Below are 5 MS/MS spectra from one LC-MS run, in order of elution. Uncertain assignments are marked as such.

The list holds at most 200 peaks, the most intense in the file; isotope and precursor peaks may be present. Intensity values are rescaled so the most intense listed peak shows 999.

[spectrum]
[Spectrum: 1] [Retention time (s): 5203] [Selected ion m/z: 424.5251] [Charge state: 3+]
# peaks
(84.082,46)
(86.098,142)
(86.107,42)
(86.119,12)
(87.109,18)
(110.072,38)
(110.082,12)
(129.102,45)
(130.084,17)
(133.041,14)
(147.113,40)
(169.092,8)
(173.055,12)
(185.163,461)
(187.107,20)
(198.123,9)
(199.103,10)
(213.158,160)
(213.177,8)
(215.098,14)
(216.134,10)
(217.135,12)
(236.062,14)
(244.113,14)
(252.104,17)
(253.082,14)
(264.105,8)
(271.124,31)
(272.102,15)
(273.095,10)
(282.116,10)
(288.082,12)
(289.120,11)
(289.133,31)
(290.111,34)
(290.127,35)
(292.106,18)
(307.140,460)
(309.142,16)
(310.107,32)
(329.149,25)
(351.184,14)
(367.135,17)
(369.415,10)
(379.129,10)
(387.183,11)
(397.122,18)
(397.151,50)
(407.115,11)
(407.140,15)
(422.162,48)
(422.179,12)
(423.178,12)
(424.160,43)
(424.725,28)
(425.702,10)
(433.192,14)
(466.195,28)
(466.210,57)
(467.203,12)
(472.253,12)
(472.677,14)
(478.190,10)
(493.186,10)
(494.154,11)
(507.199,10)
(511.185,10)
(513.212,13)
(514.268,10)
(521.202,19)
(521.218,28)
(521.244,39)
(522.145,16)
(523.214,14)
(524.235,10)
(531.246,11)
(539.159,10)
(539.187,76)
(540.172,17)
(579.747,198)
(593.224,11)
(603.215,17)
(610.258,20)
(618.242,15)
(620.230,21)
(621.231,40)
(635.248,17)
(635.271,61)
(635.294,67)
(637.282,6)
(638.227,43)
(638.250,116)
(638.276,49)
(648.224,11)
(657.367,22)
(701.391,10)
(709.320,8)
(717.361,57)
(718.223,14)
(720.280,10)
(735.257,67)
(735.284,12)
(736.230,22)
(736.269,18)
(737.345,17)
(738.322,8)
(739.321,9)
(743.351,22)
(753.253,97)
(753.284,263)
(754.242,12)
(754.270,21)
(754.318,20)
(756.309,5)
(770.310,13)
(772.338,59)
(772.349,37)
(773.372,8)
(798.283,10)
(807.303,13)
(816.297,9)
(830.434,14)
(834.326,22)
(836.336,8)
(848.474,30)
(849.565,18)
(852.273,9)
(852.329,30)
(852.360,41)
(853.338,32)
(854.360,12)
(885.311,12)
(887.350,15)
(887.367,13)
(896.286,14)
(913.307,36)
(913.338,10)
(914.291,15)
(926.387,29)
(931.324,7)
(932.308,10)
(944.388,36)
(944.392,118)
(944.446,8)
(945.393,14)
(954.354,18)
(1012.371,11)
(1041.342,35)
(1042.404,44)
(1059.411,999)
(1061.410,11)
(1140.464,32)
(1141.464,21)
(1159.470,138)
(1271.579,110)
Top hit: LVN(deam)GDHNVDC(cam)K
Confidence: 0.99
Annotated peaks:
immonium L/I: 86.098
immonium H: 110.072
y1-H2O: 129.102
y1-NH3: 130.084
immonium C(cam): 133.041
y1: 147.113
internal N(deam)G: 173.055
a2: 185.163
b2: 213.158
internal N(deam)GD: 288.082
y2-H2O: 289.133
y2-NH3: 290.111
y2: 307.140
y5-H2O^2+: 309.142
internal DHN: 367.135
y3: 422.162
y9-H2O^2+: 521.202
y4: 521.244
y10^2+: 579.747
y5-NH3: 618.242
y5: 635.271
b6: 637.282
y6-H2O: 754.318
y6: 772.338
y7: 887.367
y8-H2O: 926.387
y8: 944.388
y8 isotope: 945.393
y9-NH3: 1042.404
y9: 1059.411
y10-H2O: 1140.464
y10-H2O isotope: 1141.464

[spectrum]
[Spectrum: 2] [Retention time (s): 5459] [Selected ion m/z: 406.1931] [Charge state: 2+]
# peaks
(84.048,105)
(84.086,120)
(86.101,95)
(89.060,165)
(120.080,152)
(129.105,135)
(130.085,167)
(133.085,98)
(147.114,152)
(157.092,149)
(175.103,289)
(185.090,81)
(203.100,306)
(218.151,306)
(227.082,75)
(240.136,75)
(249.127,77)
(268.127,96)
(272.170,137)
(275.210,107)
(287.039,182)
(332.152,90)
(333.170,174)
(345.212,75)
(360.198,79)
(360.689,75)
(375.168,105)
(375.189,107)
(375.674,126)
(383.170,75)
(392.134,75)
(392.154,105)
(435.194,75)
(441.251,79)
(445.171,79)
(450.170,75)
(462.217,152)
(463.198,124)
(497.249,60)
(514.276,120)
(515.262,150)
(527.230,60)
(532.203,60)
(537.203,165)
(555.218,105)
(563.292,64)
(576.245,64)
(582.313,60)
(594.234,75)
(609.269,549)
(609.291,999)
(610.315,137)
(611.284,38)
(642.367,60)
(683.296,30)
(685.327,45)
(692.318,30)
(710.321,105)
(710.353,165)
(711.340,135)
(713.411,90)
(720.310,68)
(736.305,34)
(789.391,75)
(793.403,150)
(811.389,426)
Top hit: TTFEN(deam)AK
Confidence: 0.95
Annotated peaks:
immonium F: 120.080
y1-NH3: 130.085
y1: 147.114
b2-H2O: 185.090
b2: 203.100
y2: 218.151
y4: 462.217
b5: 594.234
y5: 609.291
y6-H2O: 692.318
p: 811.389

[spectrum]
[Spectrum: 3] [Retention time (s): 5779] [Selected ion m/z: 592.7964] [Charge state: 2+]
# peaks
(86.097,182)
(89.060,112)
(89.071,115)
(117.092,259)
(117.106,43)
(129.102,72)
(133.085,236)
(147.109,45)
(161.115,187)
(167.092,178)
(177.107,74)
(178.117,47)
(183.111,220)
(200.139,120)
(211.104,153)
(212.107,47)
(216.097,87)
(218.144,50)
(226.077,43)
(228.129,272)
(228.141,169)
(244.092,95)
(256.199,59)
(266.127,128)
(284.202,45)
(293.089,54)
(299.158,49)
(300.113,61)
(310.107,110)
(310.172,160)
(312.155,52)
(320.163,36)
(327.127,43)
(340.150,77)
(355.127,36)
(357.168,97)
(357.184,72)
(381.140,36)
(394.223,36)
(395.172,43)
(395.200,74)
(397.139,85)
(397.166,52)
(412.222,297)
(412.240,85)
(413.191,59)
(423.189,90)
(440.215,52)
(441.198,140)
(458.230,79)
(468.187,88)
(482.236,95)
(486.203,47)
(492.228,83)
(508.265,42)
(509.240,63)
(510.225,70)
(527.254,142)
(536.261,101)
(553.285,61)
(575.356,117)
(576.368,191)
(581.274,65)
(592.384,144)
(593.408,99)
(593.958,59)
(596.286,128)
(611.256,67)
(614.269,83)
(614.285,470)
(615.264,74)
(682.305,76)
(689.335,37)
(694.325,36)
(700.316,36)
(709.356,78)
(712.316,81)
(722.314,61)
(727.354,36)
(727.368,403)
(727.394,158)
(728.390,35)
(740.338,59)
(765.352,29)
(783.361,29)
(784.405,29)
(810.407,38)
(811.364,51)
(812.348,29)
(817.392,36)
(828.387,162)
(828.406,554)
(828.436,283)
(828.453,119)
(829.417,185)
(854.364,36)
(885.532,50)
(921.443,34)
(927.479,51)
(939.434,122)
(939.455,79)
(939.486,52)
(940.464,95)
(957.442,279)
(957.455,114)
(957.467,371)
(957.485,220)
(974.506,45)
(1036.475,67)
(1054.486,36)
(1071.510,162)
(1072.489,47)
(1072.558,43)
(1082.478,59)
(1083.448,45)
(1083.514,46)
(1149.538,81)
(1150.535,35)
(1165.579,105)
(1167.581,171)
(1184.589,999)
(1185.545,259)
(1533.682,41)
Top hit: LNETLSDH(cam)AK
Confidence: 0.75
Annotated peaks:
immonium L/I: 86.097
y1-H2O: 129.102
a2: 200.139
b2-NH3: 211.104
b2-NH3 isotope: 212.107
b3-NH3: 340.150
b3: 357.184
y3-NH3: 395.200
y3: 412.222
b4-H2O: 440.215
b4-NH3: 441.198
b4: 458.230
y4-H2O: 509.240
y4-NH3: 510.225
y4: 527.254
y9^2+: 536.261
y5-H2O: 596.286
y5: 614.285
y6-H2O: 709.356
y6: 727.368
y7-H2O: 810.407
y7: 828.406
y7 isotope: 829.417
y8-H2O: 939.455
y8: 957.467
y9-NH3: 1054.486
y9: 1071.510
p: 1184.589

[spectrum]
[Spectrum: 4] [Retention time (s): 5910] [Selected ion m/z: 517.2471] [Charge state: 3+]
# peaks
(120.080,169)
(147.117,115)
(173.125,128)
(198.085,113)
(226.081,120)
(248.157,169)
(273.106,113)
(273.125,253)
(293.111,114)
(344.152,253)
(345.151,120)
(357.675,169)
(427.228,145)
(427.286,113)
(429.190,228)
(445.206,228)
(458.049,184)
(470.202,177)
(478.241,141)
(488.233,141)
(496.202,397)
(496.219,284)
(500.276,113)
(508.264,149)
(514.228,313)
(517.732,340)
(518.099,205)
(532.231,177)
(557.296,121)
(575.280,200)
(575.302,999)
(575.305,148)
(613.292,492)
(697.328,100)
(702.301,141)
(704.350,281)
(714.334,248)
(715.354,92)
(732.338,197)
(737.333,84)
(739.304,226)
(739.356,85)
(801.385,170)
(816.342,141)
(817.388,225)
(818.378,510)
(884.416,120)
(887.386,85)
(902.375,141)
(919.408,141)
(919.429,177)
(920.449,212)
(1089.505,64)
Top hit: (cam)-SQATSVTNEPTETK
Confidence: 0.75
Annotated peaks:
y2: 248.157
b2: 273.125
b3: 344.152
b3 isotope: 345.151
b4: 445.206
y4: 478.241
b5-H2O: 514.228
b5: 532.231
y5-H2O: 557.296
y5: 575.302
b6-H2O: 613.292
y6: 704.350
b7-H2O: 714.334
b7: 732.338
y7: 818.378
y8: 919.429

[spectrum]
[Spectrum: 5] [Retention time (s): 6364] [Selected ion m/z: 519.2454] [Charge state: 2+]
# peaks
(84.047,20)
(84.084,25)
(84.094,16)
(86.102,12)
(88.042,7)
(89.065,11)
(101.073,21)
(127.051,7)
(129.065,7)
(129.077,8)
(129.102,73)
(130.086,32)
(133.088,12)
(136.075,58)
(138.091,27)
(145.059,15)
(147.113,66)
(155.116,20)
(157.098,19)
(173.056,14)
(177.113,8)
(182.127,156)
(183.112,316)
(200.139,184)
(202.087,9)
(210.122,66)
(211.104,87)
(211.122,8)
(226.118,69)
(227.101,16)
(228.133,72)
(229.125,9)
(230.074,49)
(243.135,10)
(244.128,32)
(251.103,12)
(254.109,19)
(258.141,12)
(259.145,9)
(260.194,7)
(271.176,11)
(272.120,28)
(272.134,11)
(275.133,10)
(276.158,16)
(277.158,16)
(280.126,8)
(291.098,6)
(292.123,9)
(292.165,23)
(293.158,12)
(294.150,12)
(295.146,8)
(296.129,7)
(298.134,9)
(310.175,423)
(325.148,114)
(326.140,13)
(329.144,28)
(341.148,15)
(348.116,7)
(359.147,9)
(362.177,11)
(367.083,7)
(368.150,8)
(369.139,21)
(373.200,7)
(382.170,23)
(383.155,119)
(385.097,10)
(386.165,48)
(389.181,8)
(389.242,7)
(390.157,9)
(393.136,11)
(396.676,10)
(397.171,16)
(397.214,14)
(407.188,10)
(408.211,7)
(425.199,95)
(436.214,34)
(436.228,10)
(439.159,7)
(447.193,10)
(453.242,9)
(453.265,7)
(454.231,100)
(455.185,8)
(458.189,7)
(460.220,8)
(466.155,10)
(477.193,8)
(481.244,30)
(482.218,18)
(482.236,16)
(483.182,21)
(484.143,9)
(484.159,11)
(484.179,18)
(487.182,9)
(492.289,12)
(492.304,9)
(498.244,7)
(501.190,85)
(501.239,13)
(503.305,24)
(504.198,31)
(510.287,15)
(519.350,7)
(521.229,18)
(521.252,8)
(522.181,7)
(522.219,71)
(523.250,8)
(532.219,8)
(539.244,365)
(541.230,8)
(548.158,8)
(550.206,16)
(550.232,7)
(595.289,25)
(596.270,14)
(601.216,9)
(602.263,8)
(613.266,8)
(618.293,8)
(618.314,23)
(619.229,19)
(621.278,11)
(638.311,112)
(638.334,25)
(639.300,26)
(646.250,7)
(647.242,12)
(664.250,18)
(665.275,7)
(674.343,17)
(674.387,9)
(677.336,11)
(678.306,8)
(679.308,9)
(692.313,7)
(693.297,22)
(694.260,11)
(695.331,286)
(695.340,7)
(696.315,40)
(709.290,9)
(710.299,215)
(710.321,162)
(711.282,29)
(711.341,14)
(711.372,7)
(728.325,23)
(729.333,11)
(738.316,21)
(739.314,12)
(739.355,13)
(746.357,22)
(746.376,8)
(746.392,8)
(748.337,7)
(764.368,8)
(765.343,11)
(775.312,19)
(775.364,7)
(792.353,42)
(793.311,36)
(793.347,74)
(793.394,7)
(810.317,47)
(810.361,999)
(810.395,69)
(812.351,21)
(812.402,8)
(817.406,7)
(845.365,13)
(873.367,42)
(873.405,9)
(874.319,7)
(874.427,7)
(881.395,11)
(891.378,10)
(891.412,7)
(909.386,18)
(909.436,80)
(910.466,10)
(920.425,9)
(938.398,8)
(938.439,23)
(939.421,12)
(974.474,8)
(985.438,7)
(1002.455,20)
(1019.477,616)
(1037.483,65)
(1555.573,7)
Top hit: QVN(deam)GVNDYK
Confidence: 0.99
Annotated peaks:
a1: 101.073
y1-H2O: 129.102
y1-NH3: 130.086
immonium Y: 136.075
internal N(deam)G-CO: 145.059
y1: 147.113
internal GV: 157.098
internal N(deam)G: 173.056
a2: 200.139
b2-H2O: 210.122
b2-NH3: 211.104
b2: 228.133
internal ND: 230.074
y2-H2O: 292.165
y2: 310.175
b3-H2O: 325.148
b3-NH3: 326.140
internal VND: 329.144
b4-H2O: 382.170
b4-NH3: 383.155
internal N(deam)GVN: 386.165
internal NDY: 393.136
y7-H2O^2+: 396.676
y7-NH3^2+: 397.171
y3-H2O: 407.188
y3: 425.199
b5-H2O: 481.244
b5-NH3: 482.218
y4-H2O: 521.229
y4-NH3: 522.219
y4: 539.244
b6-H2O: 595.289
b6-NH3: 596.270
y5-NH3: 621.278
y5: 638.311
y6-NH3: 678.306
y6: 695.331
b7-H2O: 710.299
b7-NH3: 711.282
b7: 728.325
b7 isotope: 729.333
y7-H2O: 792.353
y7-NH3: 793.347
y7: 810.361
b8-H2O: 873.367
b8: 891.378
y8-H2O: 891.412
y8: 909.436
p: 1037.483

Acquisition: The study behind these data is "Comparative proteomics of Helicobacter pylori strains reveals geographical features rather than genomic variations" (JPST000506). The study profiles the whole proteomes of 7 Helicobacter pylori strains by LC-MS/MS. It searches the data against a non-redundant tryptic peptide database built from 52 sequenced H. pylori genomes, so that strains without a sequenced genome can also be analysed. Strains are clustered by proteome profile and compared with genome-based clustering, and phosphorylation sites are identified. The sample: organism: Helicobacter pylori. Proteolytic enzyme: trypsin.